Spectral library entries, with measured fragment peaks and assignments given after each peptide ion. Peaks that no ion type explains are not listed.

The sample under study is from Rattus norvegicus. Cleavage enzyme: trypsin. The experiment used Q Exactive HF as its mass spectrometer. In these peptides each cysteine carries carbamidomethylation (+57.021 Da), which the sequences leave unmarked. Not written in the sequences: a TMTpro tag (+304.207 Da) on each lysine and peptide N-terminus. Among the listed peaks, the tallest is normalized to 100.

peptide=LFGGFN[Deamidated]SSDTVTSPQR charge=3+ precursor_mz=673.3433
120.081	100	imm(F)
157.061	6	SS-18 internal
173.129	7	TV-28 internal
175.071	6	SS internal
175.119	18	y_1
201.124	7	TV internal
203.066	9	N[Deamidated]S internal
217.082	9	DT internal
226.119	7	PQ internal
263.103	10	FN[Deamidated] internal
305.215	15	intact tag
320.124	5	GFN[Deamidated] internal
377.146	6	GGFN[Deamidated] internal
383.204	21	y_3-17
390.304	8	a_1
400.231	23	y_3
418.299	41	b_1
487.263	30	y_4
565.368	29	b_2
588.311	97	y_5
622.389	32	b_3
679.411	94	b_4
687.380	37	y_6
788.427	41	y_7
798.484	14	a_5
826.479	34	b_5
885.443	6	y_8-18
903.454	30	y_8
941.506	41	b_6
972.473	6	y_9-18
990.486	19	y_9
1010.528	7	b_7-18
1028.539	16	b_7
1059.506	6	y_10-18
1077.519	13	y_10
1097.560	5	b_8-18
1115.576	5	b_8
1192.544	6	y_11
1230.599	7	b_9
1313.634	7	b_10-18
Est. probability: 0.99

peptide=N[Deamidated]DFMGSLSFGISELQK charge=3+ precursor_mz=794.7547
120.081	54	imm(F)
143.118	13	GI-28 internal
171.113	7	GI internal
183.113	5	SL-18 internal
201.123	7	SL internal
207.113	6	SF-28 internal
217.082	11	SE internal
235.108	8	SF internal
240.134	5	GSL-18 internal
242.150	7	LQ internal
258.145	6	GSL internal
292.129	13	SFG internal
305.214	12	intact tag
420.241	21	b_1
451.320	100	y_1
535.268	22	b_2
561.370	8	y_2-18
562.352	34	y_2-17
579.379	73	y_2
682.337	54	b_3
692.463	54	y_3
785.381	7	a_4
813.377	62	b_4
821.505	22	y_4
870.399	60	b_5
890.529	6	y_5-18
891.515	5	y_5-17
908.537	64	y_5
929.435	15	a_6
939.420	78	b_6-18
957.431	81	b_6
1021.622	7	y_6
1042.521	10	a_7
1052.504	34	b_7-18
1070.515	32	b_7
1078.643	17	y_7
1129.551	5	a_8
1139.536	81	b_8-18
1157.547	52	b_8
1286.604	15	b_9-18
1304.614	9	b_9
1343.628	10	b_10-18
1361.638	51	b_10
Est. probability: 0.99

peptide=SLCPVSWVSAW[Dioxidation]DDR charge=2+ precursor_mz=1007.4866
159.092	3	imm(W)
175.119	15	y_1
273.118	2	y_2-17
290.146	17	y_2
305.215	5	intact tag
364.252	2	a_1
392.247	13	b_1
405.173	12	y_3
477.336	2	a_2
487.320	2	b_2-18
505.331	9	b_2
623.242	2	y_4
637.366	8	a_3
665.361	19	b_3
694.279	3	y_5
762.412	2	b_4
781.311	5	y_6
833.488	3	a_5
861.481	9	b_5
880.378	4	y_7
930.503	3	b_6-18
948.516	8	b_6
1066.460	5	y_8
1106.601	3	a_7
1116.582	4	b_7-18
1134.593	3	b_7
1153.491	9	y_9
1233.664	5	b_8
1252.560	2	y_10
1320.702	2	b_9
1331.595	2	y_11-18
1349.613	26	y_11
1509.642	11	y_12
1609.804	3	b_11
1622.727	7	y_13
1724.826	2	b_12
2013.965	100	precursor
Est. probability: 0.90